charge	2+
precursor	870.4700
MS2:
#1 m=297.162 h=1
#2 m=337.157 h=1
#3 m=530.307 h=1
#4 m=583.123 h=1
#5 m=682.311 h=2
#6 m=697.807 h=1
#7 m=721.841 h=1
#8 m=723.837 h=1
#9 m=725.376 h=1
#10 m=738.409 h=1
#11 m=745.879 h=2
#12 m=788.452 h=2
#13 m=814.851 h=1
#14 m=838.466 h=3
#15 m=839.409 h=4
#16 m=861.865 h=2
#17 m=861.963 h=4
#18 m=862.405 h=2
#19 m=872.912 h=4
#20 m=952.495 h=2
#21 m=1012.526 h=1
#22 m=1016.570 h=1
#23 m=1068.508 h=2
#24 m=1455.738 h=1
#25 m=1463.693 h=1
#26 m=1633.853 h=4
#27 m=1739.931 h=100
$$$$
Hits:
  LHNM(+15.99)IVDLDNVVKK(+86.04) (confidence 20%)
  LHNM(+15.99)IVDLDNVVK(+86.04)K (confidence 20%)
  anything else (confidence 60%)
These differ only in where the modification sits.
Measured neutral mass: 1738.925 Da
Ions assigned, assuming the first: y6 (788.452), y8 (1016.570), b7 (839.409), b8 (952.495), b13-NH3^2 (745.879), prec-NH3^2 (861.963), prec (1739.931)

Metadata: Sample from Mus musculus. Experimental condition: material: kidney. Digest: trypsin. MS used: timsTOF Pro. These are deconvoluted peaks, so an ion of higher charge, the precursor included, can appear at its 1+ m/z.